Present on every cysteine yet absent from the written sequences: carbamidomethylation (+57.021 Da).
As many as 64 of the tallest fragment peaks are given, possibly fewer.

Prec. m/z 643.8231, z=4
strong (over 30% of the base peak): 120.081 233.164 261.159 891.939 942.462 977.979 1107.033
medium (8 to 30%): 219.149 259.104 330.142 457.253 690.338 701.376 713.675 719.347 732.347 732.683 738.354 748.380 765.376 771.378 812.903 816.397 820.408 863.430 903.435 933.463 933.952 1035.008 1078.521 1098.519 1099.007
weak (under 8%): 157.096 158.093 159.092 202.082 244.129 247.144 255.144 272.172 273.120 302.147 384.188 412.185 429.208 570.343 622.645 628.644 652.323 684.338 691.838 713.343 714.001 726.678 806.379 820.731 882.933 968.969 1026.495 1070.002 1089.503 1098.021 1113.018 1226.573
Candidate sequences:
1. IFVGSNATGTELRHWSDMLANPR: 99%
Mods: none
Calculated mass: 2571.2652 Da
Mass error: -0.8 ppm
Order taken from the database: M18-L19, A20-N21, P22-R23
Peak annotations: {"y2": 272.172, "y4": 457.253, "y6": 701.376, "y7": 816.397, "y8": 903.435, "y9": 1089.503, "y10": 1226.573, "y11(2+)": 691.838, "y12(2+)": 748.380, "y13(2+)": 812.903, "y14(2+)": 863.430, "y15(2+)": 891.939, "y16(2+)": 942.462, "y16(3+)": 628.644, "y17(2+)": 977.979, "y17(3+)": 652.323, "y18(2+)": 1035.008, "y18(3+)": 690.338, "y19(2+)": 1078.521, "y19(3+)": 719.347, "y20(2+)": 1107.033, "y20(3+)": 738.354, "y21(3+)": 771.378, "y22(3+)": 820.408, "b2": 261.159, "y1-NH3": 158.093, "y2-NH3": 255.144, "y15-H2O(2+)": 882.933, "y16-H2O(2+)": 933.463, "y16-NH3(2+)": 933.952, "y17-H2O(2+)": 968.969, "y18-NH3(2+)": 1026.495, "y19-NH3(2+)": 1070.002, "y20-H2O(2+)": 1098.021, "y20-NH3(2+)": 1098.519, "a2": 233.164, "internal VG": 157.096, "internal SN": 202.082, "internal FV-CO": 219.149, "internal VGS": 244.129, "internal FV": 247.144, "internal GSN": 259.104, "internal SNA": 273.120, "internal GSNA": 330.142, "immonium F": 120.081, "immonium W": 159.092}

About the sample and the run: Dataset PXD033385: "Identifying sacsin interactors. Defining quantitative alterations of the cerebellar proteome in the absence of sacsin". The study's record names Homo sapiens and Mus musculus. The sample: strain: C57BL/6; material: cerebellum; genotype: wild type; extract: whole tissue lysate (8 M urea); method: Orbitrap Exploris 480. enzyme=trypsin. Fragmentation by HCD.